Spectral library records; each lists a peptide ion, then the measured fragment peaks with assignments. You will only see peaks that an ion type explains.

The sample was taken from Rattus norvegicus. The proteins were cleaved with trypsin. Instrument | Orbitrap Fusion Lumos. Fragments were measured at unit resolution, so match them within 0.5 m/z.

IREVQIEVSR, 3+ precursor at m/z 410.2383
302.3: 37 "y5(2+)" | 313.8: 100 "b5(2+)" | 361.2: 80 "y3" | 362.2: 24 "y3 M+1" | 370.2: 66 "b6(2+)" | 399.2: 34 "b3" | 434.9: 83 "b7(2+)" | 484.4: 26 "b8(2+)" |
490.3: 91 "y4" | 603.4: 66 "y5" | 604.5: 24 "y5 M+1" | 626.4: 43 "b5"
Estimated probability: 99%